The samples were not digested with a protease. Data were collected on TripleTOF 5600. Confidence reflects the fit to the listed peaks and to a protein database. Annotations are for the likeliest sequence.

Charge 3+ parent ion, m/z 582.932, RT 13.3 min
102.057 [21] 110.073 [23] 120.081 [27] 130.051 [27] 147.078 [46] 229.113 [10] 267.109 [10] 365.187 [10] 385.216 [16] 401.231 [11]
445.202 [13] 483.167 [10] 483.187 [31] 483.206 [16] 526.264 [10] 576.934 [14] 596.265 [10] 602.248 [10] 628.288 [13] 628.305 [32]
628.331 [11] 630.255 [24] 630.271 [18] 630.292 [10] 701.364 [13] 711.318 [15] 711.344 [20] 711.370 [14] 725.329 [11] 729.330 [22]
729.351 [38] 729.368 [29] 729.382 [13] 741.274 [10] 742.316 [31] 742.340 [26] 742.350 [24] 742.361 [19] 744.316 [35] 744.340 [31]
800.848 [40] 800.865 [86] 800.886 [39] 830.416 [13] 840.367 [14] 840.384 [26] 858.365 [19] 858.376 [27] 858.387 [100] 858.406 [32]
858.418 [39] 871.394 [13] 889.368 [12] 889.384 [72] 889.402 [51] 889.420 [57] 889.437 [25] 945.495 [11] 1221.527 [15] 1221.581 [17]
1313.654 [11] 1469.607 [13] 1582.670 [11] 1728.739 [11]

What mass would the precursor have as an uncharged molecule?
In daltons, 1745.774, from (m/z − 1.00728) × 3.

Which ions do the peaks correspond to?
858.387 b7 | 800.865 b13^2 | 889.402 y7 | 147.078 y1 | 729.351 b6 | 744.316 b12^2 | 628.305 b5 | 130.051 y1-NH3 | 120.081 imm. F | 742.340 y6 | 840.384 b7-H2O | 110.073 imm. H | 711.344 b6-H2O | 385.216 b3 | 1221.527 b10 | 576.934 p-H2O^3 | 1469.607 b12-H2O | 445.202 y7^2 | 871.394 y7-H2O | 526.264 y4 | 267.109 internal HE | 365.187 b6^2

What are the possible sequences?
DLRENTEFTDHELQ [very strong]

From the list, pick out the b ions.
b3, b5, b6, b7, b10, b12 and b13.

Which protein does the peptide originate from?
Hippocalcin-like protein 1 (HPCAL1, P37235), residues 15 to 28.

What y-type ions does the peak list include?
y1, y4, y6 and y7.

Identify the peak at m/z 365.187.
The annotation at m/z 365.187 is b6^2, which stands for the first 6 residues (DLRENT), charge 2+.